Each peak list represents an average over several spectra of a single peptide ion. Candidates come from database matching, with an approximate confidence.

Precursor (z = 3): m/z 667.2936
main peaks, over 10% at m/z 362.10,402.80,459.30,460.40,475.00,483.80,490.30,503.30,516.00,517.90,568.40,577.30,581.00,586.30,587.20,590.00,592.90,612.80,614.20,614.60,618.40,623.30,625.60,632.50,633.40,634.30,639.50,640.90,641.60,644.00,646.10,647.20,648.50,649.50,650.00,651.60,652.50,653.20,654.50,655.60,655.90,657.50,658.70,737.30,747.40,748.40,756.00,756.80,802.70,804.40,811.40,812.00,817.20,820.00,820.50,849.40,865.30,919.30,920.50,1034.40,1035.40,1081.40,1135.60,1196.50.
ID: Q[Gln->pyro-Glu]LHQSC[Carbamidomethyl]QTDDGEDDLKK
Confidence: 0.99
Modifications: cyclisation to pyroglutamate on Q1 and carbamidomethylation on C6 | Chemical formula: C80H126N24O34S | Theoretical neutral mass: 1998.8589 Da | Explained intensity: 38% | Bond coverage: 12 of 16 | From protein: COP9 signalosome complex subunit 2 (Cops2, P61203)
Annotation: 503.30 [y4], 618.40 [y5], 747.40 [y6], 804.40 [y7], 402.80 [y7²⁺], 919.30 [y8], 460.40 [y8²⁺], 1034.40 [y9], 517.90 [y9²⁺], 1135.60 [y10], 568.40 [y10²⁺], 632.50 [y11²⁺], 756.00 [y13²⁺], 820.00 [y14²⁺], 592.90 [y15³⁺], 362.10 [b3], 490.30 [b4], 577.30 [b5], 737.30 [b6], 865.30 [b7], 483.80 [b8²⁺], 1081.40 [b9], 1196.50 [b10], 1035.40 [y9 13C]

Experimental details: Sample origin: Rattus norvegicus. Tandem mass spectra were obtained by CID. Fragment masses are of low resolution, good to about 0.5 m/z.